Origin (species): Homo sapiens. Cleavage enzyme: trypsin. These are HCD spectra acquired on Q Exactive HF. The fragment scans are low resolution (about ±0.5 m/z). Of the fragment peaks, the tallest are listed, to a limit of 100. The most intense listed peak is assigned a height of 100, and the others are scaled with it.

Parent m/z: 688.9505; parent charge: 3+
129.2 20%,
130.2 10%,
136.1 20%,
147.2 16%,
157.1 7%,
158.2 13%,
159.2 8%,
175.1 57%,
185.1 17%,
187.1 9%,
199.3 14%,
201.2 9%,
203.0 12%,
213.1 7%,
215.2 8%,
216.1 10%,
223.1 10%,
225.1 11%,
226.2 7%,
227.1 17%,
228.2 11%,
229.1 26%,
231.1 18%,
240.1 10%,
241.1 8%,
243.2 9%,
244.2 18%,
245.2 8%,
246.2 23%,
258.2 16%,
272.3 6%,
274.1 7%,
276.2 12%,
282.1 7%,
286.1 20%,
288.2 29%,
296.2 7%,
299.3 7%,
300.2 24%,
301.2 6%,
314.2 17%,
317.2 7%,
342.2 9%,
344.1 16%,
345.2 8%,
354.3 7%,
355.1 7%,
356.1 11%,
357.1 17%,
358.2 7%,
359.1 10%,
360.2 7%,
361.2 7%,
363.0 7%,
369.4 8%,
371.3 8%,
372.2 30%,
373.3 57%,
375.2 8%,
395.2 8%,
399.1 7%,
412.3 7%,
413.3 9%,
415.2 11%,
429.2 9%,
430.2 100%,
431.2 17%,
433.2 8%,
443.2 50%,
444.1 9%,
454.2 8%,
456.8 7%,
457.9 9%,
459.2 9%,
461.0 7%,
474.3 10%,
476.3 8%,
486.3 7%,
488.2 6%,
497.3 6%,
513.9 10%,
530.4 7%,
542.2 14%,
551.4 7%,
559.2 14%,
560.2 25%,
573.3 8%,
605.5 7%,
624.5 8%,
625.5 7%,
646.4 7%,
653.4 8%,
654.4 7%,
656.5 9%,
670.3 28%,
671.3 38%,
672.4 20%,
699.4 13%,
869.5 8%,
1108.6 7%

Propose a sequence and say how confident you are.
- DDDSYSHHSGLEYADPEK, 99%

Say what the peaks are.
ion	m/z
y1	147.2
y2	276.2
y3	373.3
y4	488.2
y5	559.2
y10	1108.6
b2	231.1
b4	433.2
b10++	551.4
y2-H2O	258.2
b2-H2O	213.1
b4-H2O	415.2
b9-H2O++	513.9
a2	203.0
y5-NH3 or b10-H2O++	542.2
imm Y	136.1

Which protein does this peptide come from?
Caveolin-2 (CAV2, P51636), residues 15 to 32.

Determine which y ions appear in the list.
y1, y2, y3, y4, y5 and y10.

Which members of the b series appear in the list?
b2, b4 and b10.